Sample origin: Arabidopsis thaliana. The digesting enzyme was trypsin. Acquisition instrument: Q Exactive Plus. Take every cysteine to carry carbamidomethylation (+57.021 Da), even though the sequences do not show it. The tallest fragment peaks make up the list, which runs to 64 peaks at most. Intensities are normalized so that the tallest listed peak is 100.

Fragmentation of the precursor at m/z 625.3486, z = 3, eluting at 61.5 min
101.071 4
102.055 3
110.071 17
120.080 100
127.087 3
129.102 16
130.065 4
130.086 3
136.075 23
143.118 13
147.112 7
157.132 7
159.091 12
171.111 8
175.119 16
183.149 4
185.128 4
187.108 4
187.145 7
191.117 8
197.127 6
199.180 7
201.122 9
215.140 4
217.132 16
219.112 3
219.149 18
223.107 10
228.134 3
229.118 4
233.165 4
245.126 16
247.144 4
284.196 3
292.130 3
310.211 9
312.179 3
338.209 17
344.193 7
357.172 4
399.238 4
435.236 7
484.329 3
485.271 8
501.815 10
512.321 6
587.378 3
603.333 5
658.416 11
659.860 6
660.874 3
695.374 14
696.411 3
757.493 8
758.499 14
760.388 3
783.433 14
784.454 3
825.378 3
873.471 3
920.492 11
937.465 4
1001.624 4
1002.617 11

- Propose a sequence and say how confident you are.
  1. (-17.03)-QLLFALDGLHSTGIIHR [99%]

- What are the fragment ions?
  m/z 175.119: y1 +R
m/z 312.179: y2 +H
m/z 696.411: y6
m/z 783.433: y7 +S
m/z 920.492: y8 +H
m/z 603.333: y11++ +DGL
m/z 659.860: y12++ +L
m/z 695.374: y13++ +A
m/z 338.209: b3 +(-17.03)-QLL
m/z 485.271: b4 +F
m/z 760.388: y14-NH3++
m/z 873.471: y16-NH3++
m/z 197.127: a2
m/z 310.211: a3
m/z 143.118: int GL-CO
m/z 157.132: int AL-CO
m/z 171.111: int GL
m/z 185.128: int AL
m/z 191.117: int FA-CO
m/z 201.122: int LD-CO
m/z 219.112: int FA
m/z 229.118: int LD
m/z 284.196: int GII
m/z 357.172: int ALDG
m/z 101.071: Imm-Q
m/z 110.071: Imm-H
m/z 120.080: Imm-F

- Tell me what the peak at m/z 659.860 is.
  mz=659.860; ion=y12++; description=the last 12 residues (LDGLHSTGIIHR), charge 2+